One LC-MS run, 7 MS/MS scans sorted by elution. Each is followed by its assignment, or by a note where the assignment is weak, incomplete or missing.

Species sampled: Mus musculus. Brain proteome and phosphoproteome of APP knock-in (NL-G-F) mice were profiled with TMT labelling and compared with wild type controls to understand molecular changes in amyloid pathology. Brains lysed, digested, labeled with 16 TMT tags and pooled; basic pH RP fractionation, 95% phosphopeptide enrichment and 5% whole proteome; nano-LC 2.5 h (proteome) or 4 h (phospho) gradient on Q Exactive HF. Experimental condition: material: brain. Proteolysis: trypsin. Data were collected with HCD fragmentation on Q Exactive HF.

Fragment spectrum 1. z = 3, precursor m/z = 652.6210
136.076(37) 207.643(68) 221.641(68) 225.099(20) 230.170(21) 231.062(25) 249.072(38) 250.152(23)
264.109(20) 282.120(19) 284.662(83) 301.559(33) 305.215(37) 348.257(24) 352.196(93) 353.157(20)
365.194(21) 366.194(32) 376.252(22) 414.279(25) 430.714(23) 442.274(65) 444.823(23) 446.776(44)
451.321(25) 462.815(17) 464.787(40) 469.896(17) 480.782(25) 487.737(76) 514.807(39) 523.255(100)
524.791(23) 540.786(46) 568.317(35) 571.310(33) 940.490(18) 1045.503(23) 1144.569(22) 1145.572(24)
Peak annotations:
immonium Y: 136.076
b1(2+): 221.641
internal-HS: 225.099
y2-H2O: 231.062
y2: 249.072
b2(2+): 250.152
internal-HSG-H2O: 264.109
internal-HSG: 282.120
b3-H3PO4(2+): 284.662
whole tag: 305.215
internal-HSGA: 353.157
b4-H3PO4(2+): 366.194
a1: 414.279
b5-H3PO4(2+): 430.714
b1: 442.274
b6-H3PO4(2+): 487.737
b7-H3PO4(2+): 523.255
b3-H3PO4: 568.317
b7-H3PO4: 1045.503
b8-H3PO4: 1144.569
b8-H3PO4 iso1: 1145.572
Putative IDs: {"(+304.21)-HGS(+79.97)YENAVHSGALDD": "secure"}

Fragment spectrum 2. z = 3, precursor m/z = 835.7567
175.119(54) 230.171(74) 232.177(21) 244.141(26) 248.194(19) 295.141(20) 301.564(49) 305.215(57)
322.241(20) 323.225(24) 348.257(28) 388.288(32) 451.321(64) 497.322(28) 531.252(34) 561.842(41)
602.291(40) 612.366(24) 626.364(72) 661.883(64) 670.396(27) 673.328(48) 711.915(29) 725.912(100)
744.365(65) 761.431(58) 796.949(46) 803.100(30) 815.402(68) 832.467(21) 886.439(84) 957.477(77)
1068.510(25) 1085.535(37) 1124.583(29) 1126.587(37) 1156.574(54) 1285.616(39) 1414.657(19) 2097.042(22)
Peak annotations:
y1: 175.119
y2-H3PO4: 244.141
whole tag: 305.215
b3(2+): 497.322
y5-H3PO4: 531.252
b4(2+): 561.842
y6-H3PO4: 602.291
b5(2+): 626.364
b6(2+): 661.883
y7-H3PO4: 673.328
b7(2+): 725.912
y8-H3PO4: 744.365
b8(2+): 761.431
b9(2+): 796.949
precursor-H3PO4(3+): 803.100
y9-H3PO4: 815.402
b10(2+): 832.467
y10-H3PO4: 886.439
y11-H3PO4: 957.477
y12-H3PO4: 1085.535
y13-H3PO4: 1156.574
y14-H3PO4: 1285.616
y15-H3PO4: 1414.657
Putative IDs: {"(+304.21)-K(+304.21)QQEEAQAAAAAASAES(+79.97)R": "probable"}

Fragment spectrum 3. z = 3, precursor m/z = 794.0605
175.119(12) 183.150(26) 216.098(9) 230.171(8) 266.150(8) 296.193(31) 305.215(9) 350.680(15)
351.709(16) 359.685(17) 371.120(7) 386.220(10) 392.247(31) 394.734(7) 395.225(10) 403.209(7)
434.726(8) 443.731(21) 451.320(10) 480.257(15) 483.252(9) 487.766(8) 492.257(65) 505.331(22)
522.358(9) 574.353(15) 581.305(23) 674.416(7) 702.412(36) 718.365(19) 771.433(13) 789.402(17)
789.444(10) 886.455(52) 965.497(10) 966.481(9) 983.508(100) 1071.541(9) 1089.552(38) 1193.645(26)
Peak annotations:
y1: 175.119
internal-QS: 216.098
internal-PPA: 266.150
whole tag: 305.215
y6-H2O(2+): 350.680
y6(2+): 359.685
b1: 392.247
internal-PPAH: 403.209
y8-H2O(2+): 434.726
y8(2+): 443.731
y4: 480.257
y9-H2O(2+): 483.252
y9(2+): 492.257
b2: 505.331
b3-H3PO4: 574.353
y5: 581.305
b4-H3PO4: 702.412
y6: 718.365
y7: 789.402
b5-H3PO4: 789.444
y8: 886.455
y9-H2O: 965.497
y9-NH3: 966.481
y9: 983.508
b8-H3PO4: 1089.552
y11: 1193.645
Putative IDs: {"(+304.21)-SLS(+79.97)QSQGDPLPPAHTGTFR": "probable", "(+304.21)-SLSQS(+79.97)QGDPLPPAHTGTFR": "outside chance"}

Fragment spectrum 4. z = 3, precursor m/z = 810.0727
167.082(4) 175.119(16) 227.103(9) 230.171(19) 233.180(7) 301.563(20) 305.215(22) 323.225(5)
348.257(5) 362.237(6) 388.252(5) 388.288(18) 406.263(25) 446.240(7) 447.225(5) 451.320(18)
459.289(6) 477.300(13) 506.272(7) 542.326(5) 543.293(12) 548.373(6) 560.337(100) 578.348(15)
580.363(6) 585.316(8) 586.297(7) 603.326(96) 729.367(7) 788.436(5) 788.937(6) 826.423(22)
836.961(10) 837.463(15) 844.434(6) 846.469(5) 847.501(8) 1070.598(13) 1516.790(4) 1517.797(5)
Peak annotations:
y1: 175.119
whole tag: 305.215
b1: 406.263
b2-H2O: 459.289
b2: 477.300
y4: 506.272
b3-H3PO4: 560.337
y5-H2O: 585.316
y5-NH3: 586.297
y5: 603.326
y7-H3PO4: 729.367
y12-H3PO4(2+): 788.436
y12-H3PO4(2+) iso1: 788.937
y8-H3PO4: 826.423
y13-H3PO4(2+): 836.961
y13-H3PO4(2+) iso1: 837.463
internal-PPGYK(+304.21): 847.501
Putative IDs: {"(+304.21)-TAT(+79.97)PPGYK(+304.21)PGS(+79.97)PPSFR": "probable", "(+304.21)-TATPPGY(+79.97)K(+304.21)PGS(+79.97)PPSFR": "outside chance"}

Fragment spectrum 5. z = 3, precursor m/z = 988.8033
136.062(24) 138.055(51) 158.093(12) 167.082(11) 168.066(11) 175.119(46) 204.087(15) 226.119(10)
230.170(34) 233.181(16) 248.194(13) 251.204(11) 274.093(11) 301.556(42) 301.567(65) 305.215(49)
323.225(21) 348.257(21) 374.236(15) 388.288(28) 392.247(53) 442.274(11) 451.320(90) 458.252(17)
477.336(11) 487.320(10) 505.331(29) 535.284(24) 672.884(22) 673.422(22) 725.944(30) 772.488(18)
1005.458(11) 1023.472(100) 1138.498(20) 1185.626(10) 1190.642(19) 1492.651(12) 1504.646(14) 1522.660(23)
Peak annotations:
y1-NH3: 158.093
y1: 175.119
whole tag: 305.215
b1: 392.247
internal-FRPG: 458.252
a2: 477.336
b2-H2O: 487.320
b2: 505.331
y5: 535.284
b10(2+): 672.884
b4: 673.422
b5: 772.488
y10-H2O: 1005.458
y10: 1023.472
y11: 1138.498
y15-H3PO4: 1522.660
Putative IDs: {"(+304.21)-SLPAVFRPGDSS(+79.97)VEDGQSSEATTSR": "uncertain", "(+304.21)-SLPAVFRPGDS(+79.97)SVEDGQSSEATTSR": "uncertain"}

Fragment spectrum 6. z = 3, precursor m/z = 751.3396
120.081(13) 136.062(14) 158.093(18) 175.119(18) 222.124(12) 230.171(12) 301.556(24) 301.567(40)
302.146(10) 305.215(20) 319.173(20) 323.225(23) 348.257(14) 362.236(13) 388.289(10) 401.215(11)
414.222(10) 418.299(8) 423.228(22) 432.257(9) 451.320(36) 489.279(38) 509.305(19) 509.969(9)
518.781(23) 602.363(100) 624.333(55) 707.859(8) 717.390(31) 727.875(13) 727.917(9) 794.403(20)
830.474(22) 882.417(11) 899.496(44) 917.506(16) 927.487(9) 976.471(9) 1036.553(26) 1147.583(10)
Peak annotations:
immonium F: 120.081
y1-NH3: 158.093
y1: 175.119
y3-NH3: 302.146
whole tag: 305.215
y3: 319.173
b1: 362.236
y4: 432.257
y5: 489.279
b2: 509.305
y10-H3PO4(2+): 518.781
y6: 602.363
b3: 624.333
y7: 717.390
b5-H3PO4: 794.403
y8: 830.474
y9-H3PO4: 899.496
y10-H3PO4: 1036.553
Putative IDs: {"(+304.21)-GFDTS(+79.97)PEHS(+79.97)LDLGISGR": "favoured", "(+304.21)-GFDT(+79.97)SPEHS(+79.97)LDLGISGR": "outside chance"}

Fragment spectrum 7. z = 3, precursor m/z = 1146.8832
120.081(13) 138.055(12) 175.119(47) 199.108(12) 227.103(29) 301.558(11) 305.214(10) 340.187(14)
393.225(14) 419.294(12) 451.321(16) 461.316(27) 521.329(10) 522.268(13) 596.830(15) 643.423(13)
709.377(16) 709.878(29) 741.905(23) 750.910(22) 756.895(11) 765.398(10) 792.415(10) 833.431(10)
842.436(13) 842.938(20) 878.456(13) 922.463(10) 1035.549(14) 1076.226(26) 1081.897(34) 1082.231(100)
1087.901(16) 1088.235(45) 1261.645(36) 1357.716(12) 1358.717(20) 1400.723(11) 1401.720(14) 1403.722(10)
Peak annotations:
immonium F: 120.081
y1: 175.119
whole tag: 305.214
b1: 461.316
b3-H3PO4: 643.423
y12(2+): 709.377
b12-H3PO4(2+): 765.398
y12-NH3: 1400.723
y12-NH3 iso1: 1401.720
Putative IDs: {"(+304.21)-RLS(+79.97)LESEGANEGAT(+79.97)AAPELSALEEAFRR": "outside chance", "(+304.21)-RLSLES(+79.97)EGANEGAT(+79.97)AAPELSALEEAFRR": "outside chance", "(+304.21)-RLS(+79.97)LES(+79.97)EGANEGATAAPELSALEEAFRR": "outside chance"}